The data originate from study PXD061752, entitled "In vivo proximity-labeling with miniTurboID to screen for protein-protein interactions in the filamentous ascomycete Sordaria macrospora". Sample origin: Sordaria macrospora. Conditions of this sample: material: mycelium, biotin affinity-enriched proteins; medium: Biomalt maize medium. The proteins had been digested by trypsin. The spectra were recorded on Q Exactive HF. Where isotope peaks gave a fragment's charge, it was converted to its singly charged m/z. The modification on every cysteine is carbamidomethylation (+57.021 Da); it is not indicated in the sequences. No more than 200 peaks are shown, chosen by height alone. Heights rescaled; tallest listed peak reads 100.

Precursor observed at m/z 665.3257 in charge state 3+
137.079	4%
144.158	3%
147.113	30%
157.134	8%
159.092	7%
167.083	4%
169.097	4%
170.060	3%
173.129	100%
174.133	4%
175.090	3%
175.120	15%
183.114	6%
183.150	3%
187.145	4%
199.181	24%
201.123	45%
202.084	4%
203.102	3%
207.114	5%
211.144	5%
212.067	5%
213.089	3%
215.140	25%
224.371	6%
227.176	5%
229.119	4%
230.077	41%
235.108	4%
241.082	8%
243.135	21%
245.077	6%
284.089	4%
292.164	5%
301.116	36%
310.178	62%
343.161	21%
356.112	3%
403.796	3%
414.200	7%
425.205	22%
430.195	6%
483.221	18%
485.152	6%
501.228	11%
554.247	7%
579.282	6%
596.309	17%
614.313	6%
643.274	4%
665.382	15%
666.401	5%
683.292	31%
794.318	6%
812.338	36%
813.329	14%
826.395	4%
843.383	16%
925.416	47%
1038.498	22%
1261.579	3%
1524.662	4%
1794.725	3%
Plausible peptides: {"TVNDAINDLLIEEEDYK": "99%"}
PTMs: none
Elemental formula: C86H136N20O34
Theoretical neutral mass: 1992.9528 Da
Precursor error: +1.2 ppm
Measured neutral mass: 1992.955 Da
Fragment assignments: 147.11 -> y1 | 310.18 -> y2 | 425.21 -> y3 | 554.25 -> y4 | 683.29 -> y5 | 812.34 -> y6 | 925.42 -> y7 | 1038.50 -> y8 | 201.12 -> b2 | 430.20 -> b4 | 501.23 -> b5 | 614.31 -> b6 | 843.38 -> b8 | 292.16 -> y2-H2O | 794.32 -> y6-H2O | 183.11 -> b2-H2O | 483.22 -> b5-H2O | 596.31 -> b6-H2O | 173.13 -> a2 | 199.18 -> internal LL-CO | 202.08 -> internal ND-CO | 215.14 -> internal IE-CO | 227.18 -> internal LL | 229.12 -> internal DL | 230.08 -> internal ND | 243.14 -> internal IE | 245.08 -> internal ED | 301.12 -> internal NDA | 343.16 -> internal IND | 414.20 -> internal NDAI | 174.13 -> a2 isotope